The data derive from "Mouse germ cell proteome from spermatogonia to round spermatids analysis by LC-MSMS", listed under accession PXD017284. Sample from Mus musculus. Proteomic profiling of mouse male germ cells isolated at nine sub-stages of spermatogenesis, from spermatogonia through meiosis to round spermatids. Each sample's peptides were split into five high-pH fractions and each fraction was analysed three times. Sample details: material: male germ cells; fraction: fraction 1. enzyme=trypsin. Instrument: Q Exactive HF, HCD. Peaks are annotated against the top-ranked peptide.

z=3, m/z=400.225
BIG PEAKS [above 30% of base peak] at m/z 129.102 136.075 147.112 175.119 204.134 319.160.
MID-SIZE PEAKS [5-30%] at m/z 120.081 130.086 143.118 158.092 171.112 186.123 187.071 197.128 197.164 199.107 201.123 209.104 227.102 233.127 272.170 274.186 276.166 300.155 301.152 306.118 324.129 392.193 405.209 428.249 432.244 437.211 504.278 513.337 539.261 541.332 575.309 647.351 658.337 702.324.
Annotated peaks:
| m/z | ion |
|---|---|
| 129.102 | y(1)-18 |
| 130.086 | y(1)-17 |
| 147.112 | y(1) |
| 186.123 | y(2)-18 |
| 204.134 | y(2) |
| 300.155 | int. LGE |
| 319.160 | y(3) |
| 428.249 | b(4) |
| 432.244 | y(4) |
| 513.337 | a(5) |
| 541.332 | b(5) |
| 658.337 | y(6) |
Proposed sequence: KLGELPELN(deam)GK
Certainty: 99%
Formula: C53H91N13O18 | Matched intensity: 37% | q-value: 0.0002 | Protein match: Alpha-globin transcription factor CP2 (Tfcp2, Q9ERA0) | Species: Mus musculus | Observed mass: 1197.653 Da | Order taken from the database: K1-E4, P6-E7